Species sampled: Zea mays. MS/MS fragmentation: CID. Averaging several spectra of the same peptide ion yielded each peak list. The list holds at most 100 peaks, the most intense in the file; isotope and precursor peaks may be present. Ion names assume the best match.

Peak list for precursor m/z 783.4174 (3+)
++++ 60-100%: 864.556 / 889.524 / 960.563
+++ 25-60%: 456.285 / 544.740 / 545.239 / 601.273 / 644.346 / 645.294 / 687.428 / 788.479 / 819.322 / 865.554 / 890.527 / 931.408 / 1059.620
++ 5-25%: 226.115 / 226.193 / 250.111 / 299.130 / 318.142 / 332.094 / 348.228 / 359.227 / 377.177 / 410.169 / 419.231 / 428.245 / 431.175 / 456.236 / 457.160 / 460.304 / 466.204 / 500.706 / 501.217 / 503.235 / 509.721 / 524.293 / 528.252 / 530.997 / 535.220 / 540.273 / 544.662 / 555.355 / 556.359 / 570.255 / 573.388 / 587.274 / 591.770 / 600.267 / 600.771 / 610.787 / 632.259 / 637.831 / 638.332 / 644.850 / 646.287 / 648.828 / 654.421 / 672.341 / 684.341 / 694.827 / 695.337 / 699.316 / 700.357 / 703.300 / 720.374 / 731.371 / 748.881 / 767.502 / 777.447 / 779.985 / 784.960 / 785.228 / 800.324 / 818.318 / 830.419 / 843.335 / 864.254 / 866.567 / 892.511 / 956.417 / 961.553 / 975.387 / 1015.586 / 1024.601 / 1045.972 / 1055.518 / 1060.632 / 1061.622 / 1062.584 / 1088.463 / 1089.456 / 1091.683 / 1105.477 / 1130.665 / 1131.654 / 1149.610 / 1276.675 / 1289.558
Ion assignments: 460.304 y4 | 573.388 y5 +L | 687.428 y6 +N | 788.479 y7 +T | 889.524 y8 +T | 960.563 y9 +A | 1059.620 y10 +V | 1130.665 y11 +A | 545.239 b5 | 632.259 b6 +S | 703.300 b7 +A | 818.318 b8 +D | 931.408 b9 +L | 1105.477 b11 +SS | 1289.558 b13 +LA | 800.324 b8-H2O | 1088.463 b11-NH3 | 428.245 internal NLIS | 890.527 y8 M+1 | 961.553 y9 M+1 | 1060.632 y10 M+1 | 1061.622 y10 M+2 | 1131.654 y11 M+1
Interpretation: MIN(deam)GQSADLSSLAVATTNLISIK
How sure: 90%
Next best: MINGQ(deam)SADLSSLAVATTNLISIK [5%]
The doubt is over which residue is modified.
Mods: deamidation on N3 | Chemical formula: C100H174N26O36S | Calculated monoisotopic mass: 2347.2305 Da | Matched intensity: 32%